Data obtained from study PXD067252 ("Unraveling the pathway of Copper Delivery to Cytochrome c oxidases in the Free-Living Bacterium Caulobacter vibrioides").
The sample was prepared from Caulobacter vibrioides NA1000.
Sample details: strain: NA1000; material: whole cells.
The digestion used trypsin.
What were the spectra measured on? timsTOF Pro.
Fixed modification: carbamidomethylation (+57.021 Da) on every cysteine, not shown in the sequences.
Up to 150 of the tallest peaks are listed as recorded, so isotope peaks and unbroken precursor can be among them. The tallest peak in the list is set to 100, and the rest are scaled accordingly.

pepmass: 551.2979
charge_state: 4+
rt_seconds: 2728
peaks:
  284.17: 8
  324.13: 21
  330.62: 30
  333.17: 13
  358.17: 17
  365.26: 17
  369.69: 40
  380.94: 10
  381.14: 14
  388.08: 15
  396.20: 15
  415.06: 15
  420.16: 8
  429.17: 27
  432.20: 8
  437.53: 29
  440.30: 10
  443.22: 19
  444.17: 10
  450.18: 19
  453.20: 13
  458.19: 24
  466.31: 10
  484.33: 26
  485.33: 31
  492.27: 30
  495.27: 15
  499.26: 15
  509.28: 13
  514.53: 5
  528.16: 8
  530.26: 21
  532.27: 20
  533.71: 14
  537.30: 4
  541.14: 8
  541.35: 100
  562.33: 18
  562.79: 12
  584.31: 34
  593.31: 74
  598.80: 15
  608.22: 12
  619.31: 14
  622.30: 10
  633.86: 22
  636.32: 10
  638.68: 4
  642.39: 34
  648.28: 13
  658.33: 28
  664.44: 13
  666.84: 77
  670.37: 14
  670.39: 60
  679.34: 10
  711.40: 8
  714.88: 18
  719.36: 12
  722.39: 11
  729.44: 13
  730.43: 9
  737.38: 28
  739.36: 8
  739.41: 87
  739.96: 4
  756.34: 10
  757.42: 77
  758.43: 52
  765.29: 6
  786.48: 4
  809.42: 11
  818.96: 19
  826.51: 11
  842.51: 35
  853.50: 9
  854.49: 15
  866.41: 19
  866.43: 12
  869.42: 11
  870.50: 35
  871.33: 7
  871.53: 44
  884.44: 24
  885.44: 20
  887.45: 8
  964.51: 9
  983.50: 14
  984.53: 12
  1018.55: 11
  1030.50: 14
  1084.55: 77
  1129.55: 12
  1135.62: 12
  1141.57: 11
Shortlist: {"RLITGESLFTTVFTHHGTGK": 0.99}
Mods: none | Chemical formula: C99H156N28O29 | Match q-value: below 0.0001 | Protein match: AIM24 family protein (CCNA_01172, A0A0H3C5S8) | Residues: 86-105 | Protein's organism: Caulobacter vibrioides | Order not fixed by the main ion series: R1-T4, H16-K20
Fragment annotation: 499.26 = y5, 636.32 = y6, 737.38 = y7, 884.44 = y8, 983.50 = y9, 1084.55 = y10, 593.31 = y11^2, 666.84 = y12^2, 484.33 = b4, 541.35 = b5, 670.39 = b6, 757.42 = b7, 870.50 = b8, 509.28 = b9^2, 719.36 = y7-H2O, 866.43 = y8-H2O, 584.31 = y11-H2O^2, 658.33 = y12-NH3^2, 714.88 = y13-NH3^2, 365.26 = b3-H2O, 466.31 = b4-H2O, 739.41 = b7-H2O, 642.39 = a6, 842.51 = a8, 758.43 = b7 M+1, 885.44 = y8 M+1